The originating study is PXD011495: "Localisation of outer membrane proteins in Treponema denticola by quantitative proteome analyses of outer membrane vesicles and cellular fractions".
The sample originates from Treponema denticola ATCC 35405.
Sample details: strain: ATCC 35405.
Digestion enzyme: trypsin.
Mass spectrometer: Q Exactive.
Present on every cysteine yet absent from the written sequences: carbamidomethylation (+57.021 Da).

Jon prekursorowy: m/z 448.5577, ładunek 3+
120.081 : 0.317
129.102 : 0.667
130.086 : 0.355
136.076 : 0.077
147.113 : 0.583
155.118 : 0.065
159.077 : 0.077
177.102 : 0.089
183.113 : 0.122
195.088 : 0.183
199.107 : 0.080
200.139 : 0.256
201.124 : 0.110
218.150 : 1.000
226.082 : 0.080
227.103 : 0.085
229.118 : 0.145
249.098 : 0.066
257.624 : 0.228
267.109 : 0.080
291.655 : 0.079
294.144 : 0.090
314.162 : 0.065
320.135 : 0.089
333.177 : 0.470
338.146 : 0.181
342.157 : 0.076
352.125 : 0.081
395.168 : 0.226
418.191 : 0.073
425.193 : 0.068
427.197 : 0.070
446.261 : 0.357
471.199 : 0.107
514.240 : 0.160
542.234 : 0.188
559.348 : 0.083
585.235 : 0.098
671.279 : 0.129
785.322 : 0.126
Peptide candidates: {"AQ(+0.98)HGFENLLDAK": "high, 95%"}
Chemical formula: C59H90N16O20 | Precursor mass error: -0.3 ppm | Bond coverage: 9 of 11 | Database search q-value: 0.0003 | Neutral mass: 1342.651 Da | Residues whose order the peaks leave open: A1-H3
Assigned peaks:
- imm. F, 120.081
- y1-H2O, 129.102
- y1-NH3, 130.086
- y1, 147.113
- HG internal, 195.088
- y2-H2O, 200.139
- y2-NH3, 201.124
- y2, 218.150
- LD internal, 229.118
- Q(+0.98)H internal, 267.109
- b3-H2O, 320.135
- y3, 333.177
- b3, 338.146
- HGF internal, 342.157
- b4, 395.168
- y4, 446.261
- Q(+0.98)HGF internal, 471.199
- a5, 514.240
- b5, 542.234
- y5, 559.348
- b6, 671.279
- b7, 785.322